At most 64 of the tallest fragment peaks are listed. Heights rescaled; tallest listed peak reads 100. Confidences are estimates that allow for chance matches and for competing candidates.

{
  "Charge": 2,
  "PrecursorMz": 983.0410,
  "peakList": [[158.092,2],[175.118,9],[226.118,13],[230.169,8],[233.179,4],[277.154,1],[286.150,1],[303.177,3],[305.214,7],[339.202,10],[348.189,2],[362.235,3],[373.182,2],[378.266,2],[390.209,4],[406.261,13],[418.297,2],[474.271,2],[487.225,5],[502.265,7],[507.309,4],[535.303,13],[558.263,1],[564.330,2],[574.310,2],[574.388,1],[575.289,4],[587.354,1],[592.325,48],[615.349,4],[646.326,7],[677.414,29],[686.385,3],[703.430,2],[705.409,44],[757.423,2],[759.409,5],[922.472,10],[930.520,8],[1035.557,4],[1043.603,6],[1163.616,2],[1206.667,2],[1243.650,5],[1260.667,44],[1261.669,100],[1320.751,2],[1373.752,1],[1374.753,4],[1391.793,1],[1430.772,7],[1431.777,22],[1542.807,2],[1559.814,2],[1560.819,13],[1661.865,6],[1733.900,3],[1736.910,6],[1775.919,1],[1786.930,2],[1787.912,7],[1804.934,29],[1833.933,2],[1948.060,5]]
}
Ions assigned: 158.092 (y1-NH3); 175.118 (y1); 226.118 (int(PQ)); 277.154 (int(IY)); 286.150 (y3-NH3); 303.177 (y3); 305.214 (whole tag); 339.202 (int(IPQ)); 348.189 (int(YLA)); 373.182 (y4-NH3); 378.266 (a1); 390.209 (y4); 406.261 (b1); 487.225 (y5-NH3); 502.265 (int(PQIY)); 507.309 (a2); 535.303 (b2); 558.263 (y6-NH3); 564.330 (a3); 574.310 (b3-H2O); 575.289 (y6); 592.325 (b3); 615.349 (int(PQIYL)); 646.326 (y7); 677.414 (a4); 686.385 (int(PQIYLA)); 705.409 (b4); 759.409 (y8); 922.472 (y9); 930.520 (b6); 1035.557 (y10); 1043.603 (b7); 1163.616 (y11); 1206.667 (b8); 1243.650 (y12-NH3); 1260.667 (y12); 1373.752 (y13); 1430.772 (y14); 1559.814 (y15)
What it could be:
1. [TMTpro]-TEGIPQIYLAANSGAR (confidence 0.99)
Modifications: a TMTpro tag on the N-terminus | Chemical formula: C80[13C]7H142N22[15N]2O27 | Theoretical neutral mass: 1964.0652 Da | Error: +1.2 ppm | Share of listed intensity explained: 59% | Backbone bonds with an ion: 13 of 15 | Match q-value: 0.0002 | Protein: Acetyl-CoA carboxylase 2 (Acacb, E9Q4Z2) | Location: 1809-1824 | Order not shown by the fragments: A11-N12, G14-A15

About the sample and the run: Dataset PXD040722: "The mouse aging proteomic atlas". Species of origin: Mus musculus. Sample details: strain: C57BL/6J; genotype: wild type; mixed in run: ages 6, 15, 24 and 30 months. Enzymatic digestion was performed using trypsin. The instrument was Orbitrap Fusion Lumos.